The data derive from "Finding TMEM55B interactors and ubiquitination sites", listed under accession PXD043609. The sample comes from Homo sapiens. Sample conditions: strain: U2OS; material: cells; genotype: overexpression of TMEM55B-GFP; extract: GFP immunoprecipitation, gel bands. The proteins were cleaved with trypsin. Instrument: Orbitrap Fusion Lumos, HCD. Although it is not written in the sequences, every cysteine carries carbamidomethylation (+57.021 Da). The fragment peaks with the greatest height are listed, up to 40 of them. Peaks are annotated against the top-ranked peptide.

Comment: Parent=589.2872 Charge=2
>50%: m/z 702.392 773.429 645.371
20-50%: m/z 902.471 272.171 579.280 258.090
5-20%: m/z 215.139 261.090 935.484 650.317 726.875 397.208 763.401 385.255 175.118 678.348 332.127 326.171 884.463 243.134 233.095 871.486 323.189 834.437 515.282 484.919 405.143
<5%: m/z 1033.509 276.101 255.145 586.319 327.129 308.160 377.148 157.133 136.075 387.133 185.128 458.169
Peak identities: y1 +R (175.118); y2 +P (272.171); y3 +L (385.255); y5 +PY (645.371); y5++ (323.189); y6 +G (702.392); y7 +A (773.429); y8 +E (902.471); y9 +M (1033.509); b3 +GSM (276.101); b4 +E (405.143); y2-NH3 (255.145); y8-H2O (884.463); b3-H2O (258.090); b4-H2O (387.133); b5-H2O (458.169); a4 (377.148); internal ME-CO (233.095); internal ME (261.090); internal MEA (332.127); imm Y (136.075)
Leading candidate: GSMEAGPYLPR (almost certain, 99%)
Chemical formula: C51H80N14O16S
Precursor error: +0.1 ppm
Intensity explained: 72%
Bonds covered: 8 of 10
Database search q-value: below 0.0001
Protein match: Rho guanine nucleotide exchange factor 40 (ARHGEF40, Q8TER5)
Species: Homo sapiens
Precursor neutral mass: 1176.560 Da
Residues the ladder does not order: G1-S2, P7-Y8